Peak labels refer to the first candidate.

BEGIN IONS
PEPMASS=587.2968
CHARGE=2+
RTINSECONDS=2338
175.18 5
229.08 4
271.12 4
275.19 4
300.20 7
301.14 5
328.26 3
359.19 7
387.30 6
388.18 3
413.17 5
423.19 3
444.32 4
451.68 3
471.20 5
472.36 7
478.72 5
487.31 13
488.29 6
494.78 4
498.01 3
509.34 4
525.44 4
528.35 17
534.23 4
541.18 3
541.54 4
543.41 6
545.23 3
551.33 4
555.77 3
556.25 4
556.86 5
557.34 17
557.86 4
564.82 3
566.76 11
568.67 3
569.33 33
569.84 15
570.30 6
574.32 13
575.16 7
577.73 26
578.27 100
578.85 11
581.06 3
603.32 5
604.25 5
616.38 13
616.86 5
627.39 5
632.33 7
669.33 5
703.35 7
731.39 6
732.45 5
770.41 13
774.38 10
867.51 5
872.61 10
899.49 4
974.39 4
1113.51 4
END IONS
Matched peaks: 275.19 (y3 +AGK), 574.32 (y6 +PMA), 703.35 (y7 +E), 774.38 (y8 +A), 487.31 (y10^2 +AQ), 471.20 (b5), 899.49 (b9), 328.26 (y4-H2O), 557.34 (y6-NH3), 578.27 (precursor-H2O^2)
ID: SLAQAEPMAAGK
ID confidence: very strong, 99%
Could also be: none
Mods: none
Molecular formula: C49H84N14O17S
Calculated monoisotopic mass: 1172.5860 Da
Matched intensity: 33%
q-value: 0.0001
Protein: Uncharacterized protein (AB1Y20_000108, A0AB34K9I5)
Location: 37-48
Protein's organism: Prymnesium parvum
Observed mass: 1172.579 Da
Order not shown by the fragments: S1-L2, A3-Q4, P7-A9, A10-K12

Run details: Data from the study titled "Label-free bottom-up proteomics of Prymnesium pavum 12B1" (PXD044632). Sample species: Prymnesium parvum. Experimental condition: strain: 12B1; material: lyophilized cell pellet; extract: tryptic peptides (urea/SDS lysate). Proteins were digested with trypsin. The peptide ions were fragmented by CID; the mass spectrometer was Orbitrap Fusion. Fragment tolerance: 0.5 m/z.